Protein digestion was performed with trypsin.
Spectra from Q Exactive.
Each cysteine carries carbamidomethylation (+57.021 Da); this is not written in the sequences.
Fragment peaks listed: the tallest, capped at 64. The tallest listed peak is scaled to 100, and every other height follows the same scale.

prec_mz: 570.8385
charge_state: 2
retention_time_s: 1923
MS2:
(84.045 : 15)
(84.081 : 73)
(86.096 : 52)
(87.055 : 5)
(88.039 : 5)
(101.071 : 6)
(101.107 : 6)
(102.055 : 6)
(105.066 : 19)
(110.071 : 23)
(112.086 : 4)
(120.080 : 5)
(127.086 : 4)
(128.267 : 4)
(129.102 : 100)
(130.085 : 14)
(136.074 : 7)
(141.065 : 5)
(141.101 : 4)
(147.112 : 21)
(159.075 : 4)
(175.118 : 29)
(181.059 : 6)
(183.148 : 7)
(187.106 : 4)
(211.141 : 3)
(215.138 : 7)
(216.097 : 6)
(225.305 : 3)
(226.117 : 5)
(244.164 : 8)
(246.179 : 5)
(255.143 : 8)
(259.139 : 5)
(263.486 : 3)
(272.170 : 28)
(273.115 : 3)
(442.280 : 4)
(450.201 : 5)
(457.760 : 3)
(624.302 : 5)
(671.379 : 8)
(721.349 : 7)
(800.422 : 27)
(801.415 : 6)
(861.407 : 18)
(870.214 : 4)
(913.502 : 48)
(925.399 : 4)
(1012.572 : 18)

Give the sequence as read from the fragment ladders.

The precursor has m/z 570.8385 and charge 2+, which gives a neutral mass of 1139.662 Da.

y series from the C-terminal end, starting value H2O + H+ (19.018):
y1 175.118: +156.100 = R
y2 272.170: +97.052 = P
y4 442.280: +170.110 = perhaps A + V, or G + L/I (order unknown)
y6 671.379: +229.099 = perhaps Q + T (order unknown)
y7 800.422: +129.043 = E
y8 913.502: +113.080 = L/I
y9 1012.572: +99.070 = V
From the final y ion to the full peptide (MH+): 128.10 = K

That gives KVLE{229.099}{170.110}PR; these steps do not settle the rest. L stands for leucine or isoleucine, which have the same mass.

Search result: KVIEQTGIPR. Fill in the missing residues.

The gap of 229.099 is QT, calculated 229.106.
The gap of 170.110 is GI, calculated 170.106.
Peptide mass: 1139.666 Da (calculated).

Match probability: 99%
Fragment annotation: 175.118 = y1; 272.170 = y2; 442.280 = y4; 671.379 = y6; 800.422 = y7; 913.502 = y8; 1012.572 = y9; 255.143 = y2-NH3; 211.141 = b2-NH3; 101.107 = a1; 84.045 = imm E-H2O; 84.081 = imm K-NH3; 86.096 = imm L/I; 101.071 = imm Q; 102.055 = imm E; 112.086 = imm R-NH3